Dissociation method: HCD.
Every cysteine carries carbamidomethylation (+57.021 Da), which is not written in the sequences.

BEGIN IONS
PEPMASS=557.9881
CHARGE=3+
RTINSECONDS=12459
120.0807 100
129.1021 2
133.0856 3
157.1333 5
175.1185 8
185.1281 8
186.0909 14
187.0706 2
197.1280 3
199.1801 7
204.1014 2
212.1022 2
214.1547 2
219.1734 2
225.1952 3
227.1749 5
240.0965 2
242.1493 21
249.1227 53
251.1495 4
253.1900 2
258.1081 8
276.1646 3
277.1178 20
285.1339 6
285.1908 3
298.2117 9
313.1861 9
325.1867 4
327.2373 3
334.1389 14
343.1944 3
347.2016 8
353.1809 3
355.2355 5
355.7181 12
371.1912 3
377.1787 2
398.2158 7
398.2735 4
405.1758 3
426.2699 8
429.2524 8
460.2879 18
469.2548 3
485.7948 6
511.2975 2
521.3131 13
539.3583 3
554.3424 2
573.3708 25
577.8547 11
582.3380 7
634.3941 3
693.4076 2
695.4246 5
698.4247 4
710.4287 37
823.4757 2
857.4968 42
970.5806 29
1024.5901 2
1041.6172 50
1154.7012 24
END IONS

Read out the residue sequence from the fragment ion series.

Precursor neutral mass is 1670.942 Da (m/z 557.9881, charge state 3+).

Starting from water plus a proton (19.018), the y series reads from the C-terminus:
y1 175.1185: +156.1007 = R
y2 276.1646: +101.0461 = T
y3 347.2016: +71.0370 = A
y4 460.2879: +113.0863 = L/I
y5 573.3708: +113.0829 = L/I
y6 710.4287: +137.0579 = H
y7 857.4968: +147.0681 = F
y8 970.5806: +113.0838 = L/I
y9 1041.6172: +71.0366 = A
y10 1154.7012: +113.0840 = L/I
Mass difference, last y ion to MH+: 517.25 = unidentified residues

Stepping through the b ions from the N-terminus, beginning from a proton (1.007):
b2 277.1178: +276.1105 = a gap, perhaps E + F
b3 334.1389: +57.0211 = G
b4 405.1758: +71.0369 = A

The complement of y 1154.7012 lies 113.08 from b 405.1758: L/I

Partial sequence: (276.1105 Da)GALLALFHLLATR. Leu and Ile weigh the same, so both are written L.

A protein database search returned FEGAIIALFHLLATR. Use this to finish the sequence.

The gap of 276.1105 is FE, calculated 276.111.
Whole peptide: calculated 1670.951 Da, measured 1670.942.

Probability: 0.99
Assignments: F immonium at 120.08, int. AI-CO at 157.13, y1+ at 175.12, int. AI at 185.13, int. EG at 187.07, int. II-CO at 199.18, int. II at 227.17, int. EGA-H2O at 240.10, int. GAI at 242.15, a2+ at 249.12, int. HL at 251.15, int. EGA at 258.11, y2+ at 276.16, b2+ at 277.12, int. FH at 285.13, int. AII at 298.21, b3+ at 334.14, y3+ at 347.20, int. GAII at 355.24, y6++ at 355.72, int. EGAI at 371.19, a4+ at 377.18, int. LFH at 398.22, b4+ at 405.18, y7++ at 429.25, y4+ at 460.29, int. ALFH at 469.25, y8++ at 485.79, int. LFHL at 511.30, y9++ at 521.31, y5+ at 573.37, y10++ at 577.85, y11++ at 634.39, y6-NH3+ at 693.41, y13++ at 698.42, y6+ at 710.43, y7+ at 857.50, y8+ at 970.58, y9-NH3+ at 1024.59, y9+ at 1041.62, y10+ at 1154.70